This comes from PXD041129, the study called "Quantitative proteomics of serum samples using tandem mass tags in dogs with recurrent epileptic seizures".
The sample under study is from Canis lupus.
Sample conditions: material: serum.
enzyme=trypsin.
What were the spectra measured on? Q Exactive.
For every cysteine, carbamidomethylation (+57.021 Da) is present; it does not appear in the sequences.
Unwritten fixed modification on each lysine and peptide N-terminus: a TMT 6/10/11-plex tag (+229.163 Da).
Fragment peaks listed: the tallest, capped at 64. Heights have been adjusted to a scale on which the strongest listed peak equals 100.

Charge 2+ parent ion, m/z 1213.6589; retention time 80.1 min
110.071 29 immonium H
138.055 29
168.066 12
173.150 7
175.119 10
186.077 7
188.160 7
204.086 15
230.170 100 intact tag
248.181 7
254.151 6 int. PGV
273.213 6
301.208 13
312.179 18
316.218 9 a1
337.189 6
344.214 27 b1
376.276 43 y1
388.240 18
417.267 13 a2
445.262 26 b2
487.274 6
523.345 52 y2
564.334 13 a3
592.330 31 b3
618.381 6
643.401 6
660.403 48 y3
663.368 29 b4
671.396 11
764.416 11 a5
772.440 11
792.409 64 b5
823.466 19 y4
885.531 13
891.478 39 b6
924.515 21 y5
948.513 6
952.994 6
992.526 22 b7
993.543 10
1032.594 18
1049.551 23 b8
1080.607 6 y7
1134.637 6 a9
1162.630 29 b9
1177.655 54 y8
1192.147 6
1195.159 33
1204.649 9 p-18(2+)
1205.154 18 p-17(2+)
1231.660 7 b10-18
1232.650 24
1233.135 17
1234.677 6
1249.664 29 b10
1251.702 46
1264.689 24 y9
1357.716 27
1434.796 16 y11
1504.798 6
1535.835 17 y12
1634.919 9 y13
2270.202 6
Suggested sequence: NTFAEVTGLSPGVTYHFK, firm, 99%
Mods: only the fixed ones
Elemental formula: C107[13C]8H174N24[15N]2O31
Precursor error: -0.6 ppm
Cleavages seen: 16 of 17
Measured neutral mass: 2425.303 Da
Order taken from the database: G12-V13